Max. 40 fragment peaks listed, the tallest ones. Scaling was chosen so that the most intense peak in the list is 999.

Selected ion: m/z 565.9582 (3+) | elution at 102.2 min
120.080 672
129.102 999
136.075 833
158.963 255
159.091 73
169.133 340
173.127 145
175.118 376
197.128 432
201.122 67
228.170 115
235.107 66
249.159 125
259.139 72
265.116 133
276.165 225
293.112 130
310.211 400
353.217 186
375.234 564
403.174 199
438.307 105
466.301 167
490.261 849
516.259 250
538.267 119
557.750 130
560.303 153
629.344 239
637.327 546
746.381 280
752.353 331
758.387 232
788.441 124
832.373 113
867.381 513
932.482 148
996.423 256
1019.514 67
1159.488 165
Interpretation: VKPVLYEDDFDVTR (prob. 98%)
Molecular formula: C77H118N18O25
Mass error: +0.7 ppm
Backbone bonds with an ion: 10 of 13
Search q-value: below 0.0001
Species: Saccharomyces cerevisiae
Residues the ladder does not order: V1-K2, P3-L5
Peaks accounted for:
120.080 672 imm F
129.102 999 none
136.075 833 imm Y
158.963 255 none
159.091 73 none
169.133 340 internal PV-CO
173.127 145 internal VT-CO
175.118 376 y1
197.128 432 internal PV
201.122 67 internal VT
228.170 115 b2
235.107 66 none
249.159 125 none
259.139 72 y2-NH3
265.116 133 internal YE-CO
276.165 225 y2
293.112 130 internal YE
310.211 400 internal PVL
353.217 186 none
375.234 564 y3
403.174 199 none
438.307 105 internal KPVL
466.301 167 none
490.261 849 y4
516.259 250 none
538.267 119 none
557.750 130 none
560.303 153 none
629.344 239 none
637.327 546 y5
746.381 280 none
752.353 331 y6
758.387 232 none
788.441 124 none
832.373 113 none
867.381 513 y7
932.482 148 none
996.423 256 y8
1019.514 67 none
1159.488 165 y9

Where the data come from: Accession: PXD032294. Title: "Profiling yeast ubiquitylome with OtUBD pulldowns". The sample analysed here came from Saccharomyces cerevisiae. The sample: material: whole cell lysate, affinity pulldown eluate; medium: YPD; time: mid-exponential phase. Peptides were produced with trypsin as the protease. Instrument: Q Exactive.